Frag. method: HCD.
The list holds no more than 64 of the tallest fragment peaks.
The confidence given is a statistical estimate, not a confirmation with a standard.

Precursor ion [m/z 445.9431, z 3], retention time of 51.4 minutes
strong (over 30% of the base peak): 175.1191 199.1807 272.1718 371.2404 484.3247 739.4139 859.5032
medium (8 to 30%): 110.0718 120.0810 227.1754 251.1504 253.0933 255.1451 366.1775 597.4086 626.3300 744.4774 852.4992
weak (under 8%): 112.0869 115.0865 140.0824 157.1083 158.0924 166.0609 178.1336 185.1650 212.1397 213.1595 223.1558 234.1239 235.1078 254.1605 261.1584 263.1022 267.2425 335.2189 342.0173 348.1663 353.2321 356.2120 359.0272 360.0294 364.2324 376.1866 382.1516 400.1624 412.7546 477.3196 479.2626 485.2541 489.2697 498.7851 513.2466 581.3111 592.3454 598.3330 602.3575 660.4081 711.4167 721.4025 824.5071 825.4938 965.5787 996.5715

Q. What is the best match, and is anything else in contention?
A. ILLHDFLLVPR - 99%

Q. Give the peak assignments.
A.
m/z 110.0718: Imm-H
m/z 112.0869: Imm-R-NH3
m/z 120.0810: Imm-F
m/z 157.1083: y1-H2O
m/z 158.0924: y1-NH3
m/z 175.1191: y1
m/z 185.1650: int. LV-CO
m/z 199.1807: a2
m/z 213.1595: int. LV
m/z 223.1558: int. LH-CO
m/z 227.1754: b2
m/z 235.1078: int. DF-CO
m/z 251.1504: int. LH
m/z 253.0933: int. HD
m/z 254.1605: y2-H2O
m/z 255.1451: y2-NH3
m/z 261.1584: int. FL
m/z 263.1022: int. DF
m/z 272.1718: y2
m/z 353.2321: y3-H2O
m/z 364.2324: y6-NH3++
m/z 366.1775: int. LHD
m/z 371.2404: y3
m/z 376.1866: int. DFL
m/z 400.1624: int. HDF
m/z 477.3196: b4
m/z 479.2626: int. LLHD
m/z 484.3247: y4
m/z 489.2697: int. DFLL
m/z 498.7851: y8++
m/z 513.2466: int. LHDF
m/z 592.3454: b5
m/z 597.4086: y5
m/z 711.4167: a6
m/z 721.4025: b6-H2O
m/z 739.4139: b6
m/z 744.4774: y6
m/z 824.5071: a7
m/z 852.4992: b7
m/z 859.5032: y7
m/z 965.5787: b8
m/z 996.5715: y8

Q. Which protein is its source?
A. Lysosomal alpha-glucosidase (GAA, P10253), residues 30 to 40.

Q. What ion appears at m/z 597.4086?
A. The identity of the m/z 597.4086 peak is y5: the last 5 residues (LLVPR), charge 1+.

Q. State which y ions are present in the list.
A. y1, y2, y3, y4, y5, y6, y7 and y8.

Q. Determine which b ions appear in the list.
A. b2, b4, b5, b6, b7 and b8.